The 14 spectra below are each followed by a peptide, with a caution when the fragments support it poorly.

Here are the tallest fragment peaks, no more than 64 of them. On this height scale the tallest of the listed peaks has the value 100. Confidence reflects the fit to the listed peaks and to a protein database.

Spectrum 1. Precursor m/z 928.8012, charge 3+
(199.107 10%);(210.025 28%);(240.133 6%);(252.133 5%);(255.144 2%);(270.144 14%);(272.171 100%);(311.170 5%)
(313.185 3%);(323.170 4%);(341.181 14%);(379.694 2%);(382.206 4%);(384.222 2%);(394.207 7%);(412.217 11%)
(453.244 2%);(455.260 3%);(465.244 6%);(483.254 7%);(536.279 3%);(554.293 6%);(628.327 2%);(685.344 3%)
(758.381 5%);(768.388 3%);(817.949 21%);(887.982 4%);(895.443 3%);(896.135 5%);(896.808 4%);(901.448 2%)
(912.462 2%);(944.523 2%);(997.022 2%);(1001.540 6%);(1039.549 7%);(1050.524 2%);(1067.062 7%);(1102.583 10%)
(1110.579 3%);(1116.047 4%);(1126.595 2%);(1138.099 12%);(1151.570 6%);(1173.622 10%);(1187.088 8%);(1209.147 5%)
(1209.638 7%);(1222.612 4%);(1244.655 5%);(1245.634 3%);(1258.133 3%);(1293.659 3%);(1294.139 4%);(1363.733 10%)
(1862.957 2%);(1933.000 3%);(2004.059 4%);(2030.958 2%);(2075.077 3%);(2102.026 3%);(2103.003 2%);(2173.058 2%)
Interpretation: TPAAAAAMNLAS(ph)PRTAVAPSAVNLADPR 98%
Bond coverage: 13 of 27 | Protein match: Serine/arginine repetitive matrix protein 2 (Srrm2, Q8BTI8) | Species: Mus musculus | Precursor neutral mass: 2783.382 Da
Annotated peaks: 199.107 (b2), 240.133 (internal-PAA), 252.133 (b3-18), 255.144 (y2-17), 270.144 (b3), 272.171 (y2), 311.170 (internal-PAAA), 313.185 (a4), 323.170 (b4-18), 341.181 (b4), 382.206 (internal-PAAAA), 384.222 (a5), 394.207 (b5-18), 412.217 (b5), 453.244 (internal-PAAAAA), 455.260 (a6), 465.244 (b6-18), 483.254 (b6), 536.279 (b7-18), 554.293 (b7), 817.949 (y16^2), 887.982 (y18-98^2), 896.135 (precursor-98^3), 901.448 (y17^2), 912.462 (b10), 944.523 (y19-98^2), 1039.549 (y10), 1050.524 (b22^2), 1067.062 (y21-98^2), 1102.583 (y22-98^2), 1110.579 (y11), 1116.047 (y21^2), 1138.099 (y23-98^2), 1151.570 (y22^2), 1173.622 (y24-98^2), 1187.088 (y23^2), 1209.147 (y25-98^2), 1209.638 (y25-98^2 M+1), 1222.612 (y24^2), 1244.655 (y26-98^2), 1258.133 (y25^2), 1363.733 (y14-18)

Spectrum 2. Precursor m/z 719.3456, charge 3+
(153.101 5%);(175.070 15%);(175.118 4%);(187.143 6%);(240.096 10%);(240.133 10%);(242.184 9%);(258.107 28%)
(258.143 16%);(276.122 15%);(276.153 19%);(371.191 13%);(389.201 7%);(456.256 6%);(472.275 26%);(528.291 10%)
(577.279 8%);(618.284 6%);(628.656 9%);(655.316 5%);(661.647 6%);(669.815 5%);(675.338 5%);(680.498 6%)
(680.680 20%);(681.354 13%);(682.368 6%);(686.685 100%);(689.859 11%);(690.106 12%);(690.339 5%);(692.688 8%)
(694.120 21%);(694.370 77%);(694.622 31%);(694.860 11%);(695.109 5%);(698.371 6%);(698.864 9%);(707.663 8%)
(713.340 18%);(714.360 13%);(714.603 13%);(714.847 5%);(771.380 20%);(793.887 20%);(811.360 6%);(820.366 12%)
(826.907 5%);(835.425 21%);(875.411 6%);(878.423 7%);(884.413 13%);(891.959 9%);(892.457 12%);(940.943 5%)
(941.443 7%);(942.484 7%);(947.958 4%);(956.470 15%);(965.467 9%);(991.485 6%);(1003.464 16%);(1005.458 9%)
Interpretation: SSTLKNQEDEKTRS(ph)PVEK 90%; SSTLKNQEDEKT(ph)RSPVEK 10%
Bond coverage: 9 of 17 | Protein match: Peptidyl-prolyl cis-trans isomerase G (Ppig, A2AR02) | Species: Mus musculus | Precursor neutral mass: 2155.015 Da
Annotated peaks, assuming the first: 175.070 (b2), 242.184 (internal-LK), 258.107 (b3-18), 258.143 (y2-18), 276.122 (b3), 276.153 (y2), 371.191 (b4-18), 389.201 (b4), 472.275 (y4), 528.291 (y9-98^2), 577.279 (y9^2), 686.685 (precursor-98^3), 690.339 (y17^3), 713.340 (precursor-18^3), 714.360 (y12-98^2), 771.380 (y13-98^2), 793.887 (b14-98^2), 811.360 (y13-18^2), 820.366 (y13^2), 835.425 (y14-98^2), 875.411 (y14-18^2), 884.413 (y14^2), 891.959 (b16-98^2), 892.457 (b16-98^2 M+1), 940.943 (b16^2), 941.443 (b16^2 M+1), 942.484 (y16-98^2), 956.470 (b17-98^2), 991.485 (y16^2), 1003.464 (b9), 1005.458 (b17^2)

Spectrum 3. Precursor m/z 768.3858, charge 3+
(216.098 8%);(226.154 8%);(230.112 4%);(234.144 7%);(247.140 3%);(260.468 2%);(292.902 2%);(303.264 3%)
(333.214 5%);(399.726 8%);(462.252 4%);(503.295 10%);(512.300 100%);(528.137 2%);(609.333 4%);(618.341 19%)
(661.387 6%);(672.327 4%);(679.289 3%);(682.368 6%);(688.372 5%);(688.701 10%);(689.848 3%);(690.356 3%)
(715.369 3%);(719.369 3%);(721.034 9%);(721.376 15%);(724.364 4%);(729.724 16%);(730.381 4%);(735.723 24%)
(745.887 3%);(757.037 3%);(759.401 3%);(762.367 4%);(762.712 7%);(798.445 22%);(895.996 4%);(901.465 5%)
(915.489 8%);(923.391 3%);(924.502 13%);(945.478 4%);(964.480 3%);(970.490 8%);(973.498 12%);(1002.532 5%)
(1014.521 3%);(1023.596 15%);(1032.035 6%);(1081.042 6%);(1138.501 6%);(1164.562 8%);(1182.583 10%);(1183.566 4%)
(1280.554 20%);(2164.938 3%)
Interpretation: AASQGSGLKTS(ph)PDPKHAKEVSK 85%; AASQGSGLKT(ph)SPDPKHAKEVSK 15%
Bond coverage: 12 of 21 | Protein match: Lysine-rich nucleolar protein 1 (Knop1, Q9Z2Q2) | Species: Mus musculus | Precursor neutral mass: 2302.136 Da
Annotated peaks, assuming the first: 216.098 (internal-SQ), 226.154 (internal-PK), 230.112 (b3), 234.144 (y2), 333.214 (y3), 399.726 (y7^2), 462.252 (y4), 503.295 (y9-18^2), 512.300 (y9^2), 609.333 (y11-18^2), 618.341 (y11^2), 661.387 (y6), 672.327 (b8), 721.034 (y20^3), 721.376 (y20^3 M+1), 735.723 (precursor-98^3), 762.367 (precursor-18^3), 762.712 (precursor-17^3), 798.445 (y7), 895.996 (y17-98^2), 901.465 (b10), 924.502 (y18-98^2), 964.480 (y18-18^2), 970.490 (b11-98), 973.498 (y18^2), 1023.596 (y9), 1032.035 (y20-98^2), 1081.042 (y20^2), 1182.583 (b13-98), 1280.554 (b13)

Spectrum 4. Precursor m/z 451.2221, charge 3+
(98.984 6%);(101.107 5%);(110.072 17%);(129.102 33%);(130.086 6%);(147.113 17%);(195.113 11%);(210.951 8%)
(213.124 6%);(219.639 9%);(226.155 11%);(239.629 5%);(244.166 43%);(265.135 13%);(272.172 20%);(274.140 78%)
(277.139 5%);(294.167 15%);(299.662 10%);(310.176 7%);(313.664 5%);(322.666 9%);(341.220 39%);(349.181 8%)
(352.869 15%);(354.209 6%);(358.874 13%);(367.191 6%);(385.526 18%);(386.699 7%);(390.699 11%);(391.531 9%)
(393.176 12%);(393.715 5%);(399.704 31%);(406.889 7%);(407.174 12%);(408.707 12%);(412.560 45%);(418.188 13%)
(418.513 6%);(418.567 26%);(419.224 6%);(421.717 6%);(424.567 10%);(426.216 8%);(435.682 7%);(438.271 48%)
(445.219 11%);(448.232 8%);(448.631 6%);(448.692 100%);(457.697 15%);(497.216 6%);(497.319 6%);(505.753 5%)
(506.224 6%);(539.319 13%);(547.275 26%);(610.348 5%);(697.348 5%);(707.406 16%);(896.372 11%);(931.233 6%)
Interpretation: HRPSS(ph)PATPPPK 85%; HRPS(ph)SPATPPPK 10%
Bond coverage: 8 of 11 | Protein match: Serine/arginine repetitive matrix protein 1 (Srrm1, Q52KI8) | Species: Mus musculus | Precursor neutral mass: 1350.644 Da
Annotated peaks, assuming the first: 101.107 (immonium K), 110.072 (immonium H), 129.102 (y1-18), 130.086 (y1-17), 147.113 (y1), 195.113 (internal-PP), 219.639 (y4^2), 226.155 (y2-18), 239.629 (b4^2), 244.166 (y2), 274.140 (b5-98^2), 277.139 (b2-17), 294.167 (b2), 322.666 (b6-98^2), 341.220 (y3), 354.209 (y7^2), 407.174 (b7^2), 408.707 (b8-98^2), 418.567 (precursor-98^3), 438.271 (y4), 445.219 (precursor-18^3), 448.692 (b8-18^2), 457.697 (b8^2), 497.216 (b9-18^2), 506.224 (b9^2), 539.319 (y5), 547.275 (b5-98), 707.406 (y7), 896.372 (b8-18)

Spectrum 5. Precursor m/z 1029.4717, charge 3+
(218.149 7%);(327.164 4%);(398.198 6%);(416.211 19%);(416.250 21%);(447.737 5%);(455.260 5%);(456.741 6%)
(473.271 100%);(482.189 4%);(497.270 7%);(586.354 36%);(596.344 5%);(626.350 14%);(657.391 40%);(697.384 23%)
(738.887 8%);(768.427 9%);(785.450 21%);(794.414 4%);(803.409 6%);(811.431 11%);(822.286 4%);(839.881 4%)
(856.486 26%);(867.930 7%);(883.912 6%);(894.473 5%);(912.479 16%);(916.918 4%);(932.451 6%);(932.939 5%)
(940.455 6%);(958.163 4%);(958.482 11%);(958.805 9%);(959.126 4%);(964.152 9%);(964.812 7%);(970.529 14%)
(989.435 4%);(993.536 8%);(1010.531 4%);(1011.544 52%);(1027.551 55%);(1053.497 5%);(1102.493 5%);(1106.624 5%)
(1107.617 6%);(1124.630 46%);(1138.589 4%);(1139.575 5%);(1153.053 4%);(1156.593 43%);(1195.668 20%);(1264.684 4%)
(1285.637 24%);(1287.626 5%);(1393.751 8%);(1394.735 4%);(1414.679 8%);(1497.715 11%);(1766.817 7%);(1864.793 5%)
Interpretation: KSAEPLANTVLAS(ph)ET(ph)EEEGNAQALGPTAK 99%
Bond coverage: 20 of 28 | Protein match: Treacle protein (Tcof1, O08784) | Species: Mus musculus | Precursor neutral mass: 3085.393 Da
Annotated peaks: 218.149 (y2), 327.164 (internal-GPTA), 398.198 (b4-18), 416.211 (b4), 416.250 (y4), 447.737 (b9-18^2), 455.260 (y5-18), 456.741 (b9^2), 473.271 (y5), 497.270 (b10-18^2), 586.354 (y6), 596.344 (internal-PLANTV), 626.350 (b6), 657.391 (y7), 697.384 (b7), 768.427 (y8-17), 785.450 (y8), 811.431 (b8), 856.486 (y9), 894.473 (b9-18), 912.479 (b9), 916.918 (b17-98^2), 970.529 (y10), 989.435 (y19-98^2), 993.536 (b10-18), 1010.531 (y11-17), 1011.544 (b10), 1027.551 (y11), 1102.493 (b21-98^2), 1106.624 (b11-18), 1107.617 (b11-18 M+1), 1124.630 (b11), 1138.589 (y12-18), 1139.575 (y12-17), 1156.593 (y12), 1195.668 (b12), 1264.684 (b13-98), 1285.637 (y13), 1414.679 (y14), 1497.715 (y15-98), 1864.793 (y18-98)

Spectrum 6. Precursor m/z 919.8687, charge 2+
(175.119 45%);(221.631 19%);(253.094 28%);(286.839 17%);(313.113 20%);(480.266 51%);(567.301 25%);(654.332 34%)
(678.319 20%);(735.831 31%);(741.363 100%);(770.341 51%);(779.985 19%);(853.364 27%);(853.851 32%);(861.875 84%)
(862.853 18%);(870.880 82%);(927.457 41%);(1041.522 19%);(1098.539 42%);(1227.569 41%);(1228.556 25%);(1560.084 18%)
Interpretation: NSS(ph)DQEGNSVSSSPAHR 85%; NS(ph)SDQEGNSVSSSPAHR 10%
Bond coverage: 11 of 16 | Protein match: MAX gene-associated protein (Mga, A2AWL7) | Species: Mus musculus | Precursor neutral mass: 1837.723 Da
Annotated peaks, assuming the first: 175.119 (y1), 480.266 (y4), 567.301 (y5), 654.332 (y6), 678.319 (y13^2), 735.831 (y14^2), 741.363 (y7), 770.341 (y15-98^2), 853.851 (y16-18^2), 862.853 (y16^2), 870.880 (precursor-98^2), 927.457 (y9), 1098.539 (y11), 1227.569 (y12), 1228.556 (y12 M+1)

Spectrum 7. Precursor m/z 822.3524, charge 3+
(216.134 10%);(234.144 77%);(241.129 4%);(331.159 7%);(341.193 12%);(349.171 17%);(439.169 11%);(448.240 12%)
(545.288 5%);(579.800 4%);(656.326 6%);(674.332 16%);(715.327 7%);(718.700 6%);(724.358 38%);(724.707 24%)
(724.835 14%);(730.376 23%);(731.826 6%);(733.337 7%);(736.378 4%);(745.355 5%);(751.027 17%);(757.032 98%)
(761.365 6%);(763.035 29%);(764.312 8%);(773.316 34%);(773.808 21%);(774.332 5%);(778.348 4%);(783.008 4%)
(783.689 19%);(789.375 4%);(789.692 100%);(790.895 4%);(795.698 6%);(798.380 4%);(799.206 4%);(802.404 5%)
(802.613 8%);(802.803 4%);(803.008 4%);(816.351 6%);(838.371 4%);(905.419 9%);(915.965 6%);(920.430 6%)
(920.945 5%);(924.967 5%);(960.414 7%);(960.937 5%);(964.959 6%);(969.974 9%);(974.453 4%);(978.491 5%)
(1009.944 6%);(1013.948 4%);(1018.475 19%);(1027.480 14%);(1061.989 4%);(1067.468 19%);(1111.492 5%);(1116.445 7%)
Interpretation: TRT(ph)PLRQRS(ph)HS(ph)GSSPEVDSK 90%; T(ph)RTPLRQRS(ph)HS(ph)GSSPEVDSK 5%
Bond coverage: 8 of 19 | Protein match: Serine/arginine repetitive matrix protein 2 (Srrm2, Q8BTI8) | Species: Mus musculus | Precursor neutral mass: 2464.035 Da
Annotated peaks, assuming the first: 216.134 (y2-18), 234.144 (y2), 241.129 (b2-17), 331.159 (y3-18), 341.193 (b3-98), 349.171 (y3), 439.169 (b3), 448.240 (y4), 545.288 (b8^2), 579.800 (b9-98^2), 656.326 (y6-18), 674.332 (y6), 731.826 (b11-98^2), 761.365 (y7), 789.692 (precursor-98^3), 816.351 (precursor-18^3), 905.419 (y9), 960.414 (b16-98^2), 964.959 (y17-98^2), 974.453 (y10-98), 1009.944 (b17-98^2), 1013.948 (y17^2), 1067.468 (b18-98^2), 1111.492 (y11-98), 1116.445 (b18^2)

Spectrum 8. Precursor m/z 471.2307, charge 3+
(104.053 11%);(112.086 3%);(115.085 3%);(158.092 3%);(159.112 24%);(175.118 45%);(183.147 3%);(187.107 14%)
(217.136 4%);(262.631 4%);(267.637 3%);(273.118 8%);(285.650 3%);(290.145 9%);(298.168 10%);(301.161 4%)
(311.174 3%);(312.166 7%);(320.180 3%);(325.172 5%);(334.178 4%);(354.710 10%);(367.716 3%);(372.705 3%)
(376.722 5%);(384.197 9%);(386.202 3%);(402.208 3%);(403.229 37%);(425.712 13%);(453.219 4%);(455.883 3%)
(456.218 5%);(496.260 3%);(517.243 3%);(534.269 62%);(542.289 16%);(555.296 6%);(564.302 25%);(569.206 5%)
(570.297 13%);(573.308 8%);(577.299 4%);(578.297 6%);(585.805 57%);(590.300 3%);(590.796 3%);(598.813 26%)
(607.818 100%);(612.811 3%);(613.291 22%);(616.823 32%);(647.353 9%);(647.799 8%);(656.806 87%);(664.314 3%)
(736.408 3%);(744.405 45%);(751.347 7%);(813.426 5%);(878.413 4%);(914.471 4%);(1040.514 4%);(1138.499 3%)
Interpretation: VSGRTS(ph)PLMLDR 95%
Bond coverage: 8 of 11 | Protein match: Serine/arginine repetitive matrix protein 2 (Srrm2, Q8BTI8) | Species: Mus musculus | Precursor neutral mass: 1410.670 Da
Annotated peaks: 104.053 (immonium M), 112.086 (immonium R-17), 158.092 (y1-17), 159.112 (a2), 175.118 (y1), 187.107 (b2), 267.637 (y4^2), 273.118 (y2-17), 285.650 (b6-98^2), 290.145 (y2), 301.161 (internal-SGR), 334.178 (b7-98^2), 372.705 (y6^2), 386.202 (y3-17), 402.208 (internal-SGRT), 403.229 (y3), 517.243 (y4-17), 534.269 (y4), 564.302 (y10-98^2), 570.297 (b6-98), 607.818 (y11-98^2), 613.291 (y10^2), 647.353 (y5), 647.799 (y11-18^2), 656.806 (y11^2), 744.405 (y6), 813.426 (y7-98), 878.413 (b8), 914.471 (y8-98)

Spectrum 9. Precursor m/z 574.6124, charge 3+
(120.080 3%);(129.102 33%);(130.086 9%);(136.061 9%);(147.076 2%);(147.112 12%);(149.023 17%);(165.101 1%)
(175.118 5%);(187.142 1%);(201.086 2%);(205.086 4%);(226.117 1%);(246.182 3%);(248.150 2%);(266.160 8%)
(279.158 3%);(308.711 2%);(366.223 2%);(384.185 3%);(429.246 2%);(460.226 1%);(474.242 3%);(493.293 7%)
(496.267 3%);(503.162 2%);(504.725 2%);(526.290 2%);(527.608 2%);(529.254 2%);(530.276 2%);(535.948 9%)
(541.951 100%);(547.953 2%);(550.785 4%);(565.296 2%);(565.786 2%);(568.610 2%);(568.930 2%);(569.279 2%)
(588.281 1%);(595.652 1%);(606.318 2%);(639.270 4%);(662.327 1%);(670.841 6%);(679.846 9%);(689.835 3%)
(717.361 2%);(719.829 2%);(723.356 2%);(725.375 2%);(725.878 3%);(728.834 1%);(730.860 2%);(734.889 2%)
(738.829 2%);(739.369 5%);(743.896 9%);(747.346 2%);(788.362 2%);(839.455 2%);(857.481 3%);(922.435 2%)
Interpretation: HKEEDKGS(ph)DRITVK 98%
Bond coverage: 7 of 13 | Protein match: Bcl-2-associated transcription factor 1 (Bclaf1, Q8K019) | Species: Mus musculus | Precursor neutral mass: 1720.815 Da
Annotated peaks: 129.102 (y1-18), 130.086 (y1-17), 147.112 (y1), 246.182 (y2), 248.150 (b2-18), 266.160 (b2), 308.711 (y5^2), 366.223 (y6^2), 384.185 (b6^2), 429.246 (y8-98^2), 493.293 (y9-98^2), 504.725 (b9-98^2), 541.951 (precursor-98^3), 568.610 (precursor-18^3), 568.930 (precursor-17^3), 639.270 (b5), 679.846 (y12-98^2), 689.835 (b12-98^2), 719.829 (y12-18^2), 728.834 (y12^2), 738.829 (b12^2), 739.369 (b13-98^2), 743.896 (y13-98^2), 788.362 (b13^2), 857.481 (y8-98)

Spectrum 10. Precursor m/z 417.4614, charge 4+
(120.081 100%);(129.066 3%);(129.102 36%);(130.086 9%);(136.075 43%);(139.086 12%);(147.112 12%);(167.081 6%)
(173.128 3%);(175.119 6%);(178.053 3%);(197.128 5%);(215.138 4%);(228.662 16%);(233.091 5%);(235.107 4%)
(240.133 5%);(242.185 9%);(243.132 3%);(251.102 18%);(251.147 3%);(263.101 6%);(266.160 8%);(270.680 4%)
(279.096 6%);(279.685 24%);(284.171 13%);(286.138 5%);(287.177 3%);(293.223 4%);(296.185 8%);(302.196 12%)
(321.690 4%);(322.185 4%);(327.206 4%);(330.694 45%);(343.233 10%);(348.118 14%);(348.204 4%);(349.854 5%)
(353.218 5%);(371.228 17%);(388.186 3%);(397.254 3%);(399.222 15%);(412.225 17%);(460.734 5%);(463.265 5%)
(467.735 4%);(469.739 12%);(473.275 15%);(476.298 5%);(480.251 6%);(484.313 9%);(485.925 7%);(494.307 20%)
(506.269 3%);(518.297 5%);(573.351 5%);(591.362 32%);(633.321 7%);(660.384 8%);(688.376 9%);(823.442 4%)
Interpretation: LKELFDYS(ph)PPLHK 99%
Bond coverage: 8 of 12 | Protein match: Bcl-2-associated transcription factor 1 (Bclaf1, Q8K019) | Species: Mus musculus | Precursor neutral mass: 1665.816 Da
Annotated peaks: 120.081 (immonium F), 129.102 (y1-18), 130.086 (y1-17), 136.075 (immonium Y), 147.112 (y1), 215.138 (internal-EL-28), 235.107 (internal-FD-28), 242.185 (b2), 243.132 (internal-EL), 251.102 (internal-DY-28), 251.147 (internal-LH), 263.101 (internal-FD), 266.160 (y2-18), 279.096 (internal-DY), 284.171 (y2), 296.185 (y5^2), 330.694 (y6-98^2), 343.233 (a3), 348.204 (internal-PLH), 353.218 (b3-18), 371.228 (b3), 397.254 (y3), 412.225 (y7-98^2), 469.739 (y8-98^2), 476.298 (y4-18), 484.313 (b4), 494.307 (y4), 518.297 (internal-KELF), 591.362 (y5), 660.384 (y6-98), 823.442 (y7-98)

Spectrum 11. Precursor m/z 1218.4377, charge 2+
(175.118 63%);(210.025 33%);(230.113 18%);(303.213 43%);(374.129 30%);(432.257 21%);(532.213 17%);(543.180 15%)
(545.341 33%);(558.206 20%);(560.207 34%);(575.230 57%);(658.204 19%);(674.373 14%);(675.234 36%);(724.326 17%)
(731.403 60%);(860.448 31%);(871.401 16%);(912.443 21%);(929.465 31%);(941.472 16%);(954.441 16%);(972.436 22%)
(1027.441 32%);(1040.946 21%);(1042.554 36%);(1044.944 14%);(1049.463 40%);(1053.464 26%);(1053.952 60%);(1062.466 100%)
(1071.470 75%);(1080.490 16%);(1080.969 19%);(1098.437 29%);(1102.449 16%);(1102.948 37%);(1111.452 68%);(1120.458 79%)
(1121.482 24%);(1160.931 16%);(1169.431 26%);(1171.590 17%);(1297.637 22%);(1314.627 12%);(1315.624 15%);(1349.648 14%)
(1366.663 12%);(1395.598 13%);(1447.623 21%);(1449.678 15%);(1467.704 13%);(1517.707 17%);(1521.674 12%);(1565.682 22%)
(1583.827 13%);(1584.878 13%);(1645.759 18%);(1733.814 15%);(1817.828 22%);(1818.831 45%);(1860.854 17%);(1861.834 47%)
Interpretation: DSGNWDTS(ph)GS(ph)ELS(ph)EGELEKR 45%; DSGNWDT(ph)S(ph)GSELS(ph)EGELEKR 30%; DSGNWDT(ph)SGS(ph)ELS(ph)EGELEKR 25%
Protein match: Pre-mRNA-processing factor 40 homolog A (Prpf40a, Q9R1C7) | Species: Mus musculus | Precursor neutral mass: 2434.861 Da
Annotated peaks, assuming the first: 175.118 (y1), 303.213 (y2), 374.129 (b4), 432.257 (y3), 532.213 (a5), 543.180 (b5-17), 545.341 (y4), 560.207 (b5), 658.204 (b6-17), 674.373 (y5), 675.234 (b6), 731.403 (y6), 860.448 (y7), 929.465 (y8-98), 1027.441 (y8), 1042.554 (y9-98), 1160.931 (y19^2), 1169.431 (precursor-98^2), 1171.590 (y10-98), 1395.598 (y12-98)

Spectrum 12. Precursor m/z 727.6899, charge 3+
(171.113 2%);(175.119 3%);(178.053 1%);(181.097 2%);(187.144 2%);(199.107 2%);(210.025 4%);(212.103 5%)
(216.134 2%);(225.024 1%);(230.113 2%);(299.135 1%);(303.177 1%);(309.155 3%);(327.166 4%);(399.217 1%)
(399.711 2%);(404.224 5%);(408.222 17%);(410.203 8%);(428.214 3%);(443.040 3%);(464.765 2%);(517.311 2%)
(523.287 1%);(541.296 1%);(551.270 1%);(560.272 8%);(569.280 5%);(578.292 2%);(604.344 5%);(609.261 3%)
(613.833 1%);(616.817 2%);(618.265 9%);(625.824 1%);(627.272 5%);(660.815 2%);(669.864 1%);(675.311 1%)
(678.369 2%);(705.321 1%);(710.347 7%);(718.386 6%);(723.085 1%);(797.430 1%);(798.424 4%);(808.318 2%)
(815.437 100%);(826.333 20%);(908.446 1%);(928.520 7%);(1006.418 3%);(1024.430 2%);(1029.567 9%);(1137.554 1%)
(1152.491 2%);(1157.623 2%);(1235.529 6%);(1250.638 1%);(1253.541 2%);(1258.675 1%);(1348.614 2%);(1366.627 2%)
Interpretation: KSTSSS(ph)PAPTQTLPNSITQR 65%; KSTSS(ph)SPAPTQTLPNSITQR 15%; KSTS(ph)SSPAPTQTLPNSITQR 10%
Protein match: Treacle protein (Tcof1, O08784) | Species: Mus musculus | Precursor neutral mass: 2180.048 Da
Annotated peaks, assuming the first: 175.119 (y1), 199.107 (b2-17), 212.103 (internal-PN), 216.134 (b2), 230.113 (internal-TQ), 299.135 (internal-PNS), 303.177 (y2), 309.155 (internal-PTQ-18), 327.166 (internal-PTQ), 399.217 (y7-18^2), 399.711 (y7-17^2), 408.222 (y7^2), 428.214 (internal-PTQT), 464.765 (y8^2), 517.311 (y4), 541.296 (internal-PTQTL), 560.272 (b6-98), 604.344 (y5), 618.265 (b12-18^2), 627.272 (b12^2), 678.369 (y12^2), 718.386 (y6), 797.430 (y7-18), 808.318 (b8-18), 815.437 (y7), 826.333 (b8), 928.520 (y8), 1006.418 (b10-18), 1024.430 (b10), 1029.567 (y9), 1152.491 (b11), 1157.623 (y10), 1235.529 (b12-18), 1253.541 (b12), 1258.675 (y11), 1348.614 (b13-18), 1366.627 (b13)

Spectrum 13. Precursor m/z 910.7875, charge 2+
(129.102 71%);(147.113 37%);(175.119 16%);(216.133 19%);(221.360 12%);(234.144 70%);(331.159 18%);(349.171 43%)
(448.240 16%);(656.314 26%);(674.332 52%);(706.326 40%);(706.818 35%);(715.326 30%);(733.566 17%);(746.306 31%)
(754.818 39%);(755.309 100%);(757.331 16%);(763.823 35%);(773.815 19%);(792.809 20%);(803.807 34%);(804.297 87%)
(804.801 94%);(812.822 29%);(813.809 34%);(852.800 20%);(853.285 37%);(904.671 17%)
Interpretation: unidentified
Precursor neutral mass: 1819.560 Da

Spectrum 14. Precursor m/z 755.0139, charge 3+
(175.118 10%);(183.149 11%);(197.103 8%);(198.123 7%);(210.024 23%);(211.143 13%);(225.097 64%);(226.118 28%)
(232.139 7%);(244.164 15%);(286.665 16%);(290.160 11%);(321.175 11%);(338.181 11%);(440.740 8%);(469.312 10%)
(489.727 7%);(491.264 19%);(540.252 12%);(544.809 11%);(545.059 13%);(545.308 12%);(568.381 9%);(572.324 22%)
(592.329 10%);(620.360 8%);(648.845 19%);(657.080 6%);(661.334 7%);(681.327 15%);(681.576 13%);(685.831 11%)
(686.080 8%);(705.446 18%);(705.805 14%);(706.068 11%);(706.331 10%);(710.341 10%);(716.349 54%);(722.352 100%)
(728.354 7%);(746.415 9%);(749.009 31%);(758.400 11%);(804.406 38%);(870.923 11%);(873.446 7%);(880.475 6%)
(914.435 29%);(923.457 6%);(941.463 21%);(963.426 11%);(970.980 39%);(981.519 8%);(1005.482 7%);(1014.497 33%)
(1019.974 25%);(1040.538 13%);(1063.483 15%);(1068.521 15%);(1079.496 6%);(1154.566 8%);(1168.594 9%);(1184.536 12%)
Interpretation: unassigned
Precursor neutral mass: 2262.020 Da

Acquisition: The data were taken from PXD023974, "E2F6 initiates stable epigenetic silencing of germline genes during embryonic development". Taxon: Mus musculus. What were the spectra measured on? Q Exactive Plus.